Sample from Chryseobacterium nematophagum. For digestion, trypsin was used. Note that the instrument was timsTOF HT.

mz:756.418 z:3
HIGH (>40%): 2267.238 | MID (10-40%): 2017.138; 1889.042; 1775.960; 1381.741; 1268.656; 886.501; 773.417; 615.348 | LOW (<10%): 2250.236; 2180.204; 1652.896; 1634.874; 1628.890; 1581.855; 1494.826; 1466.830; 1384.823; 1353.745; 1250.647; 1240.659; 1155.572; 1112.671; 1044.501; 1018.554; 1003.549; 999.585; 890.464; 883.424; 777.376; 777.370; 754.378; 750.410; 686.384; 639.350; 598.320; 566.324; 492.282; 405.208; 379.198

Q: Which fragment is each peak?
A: 379.198 b3, 405.208 y4, 492.282 b4, 598.320 y6-NH3, 615.348 y6, 639.350 b5, 686.384 y7, 750.410 precursor-H2O 3+, 754.378 b6, 773.417 y8, 883.424 b7, 886.501 y9, 999.585 y10, 1112.671 y11, 1155.572 b10, 1240.659 a11, 1250.647 b11-H2O, 1268.656 b11, 1353.745 a12, 1381.741 b12, 1384.823 y14, 1466.830 a13, 1494.826 b13, 1581.855 b14, 1628.890 y16, 1634.874 b15-H2O, 1652.896 b15, 1775.960 y17, 1889.042 y18, 2017.138 y19, 2180.204 y20, 2267.238 precursor

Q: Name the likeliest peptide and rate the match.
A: SYKIFDESGKLILSAPLGSNK (very high, 99%)

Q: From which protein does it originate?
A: T9SS C-terminal target domain-containing protein (D1632_17685, A0A3M7L5X6), residues 227 to 247.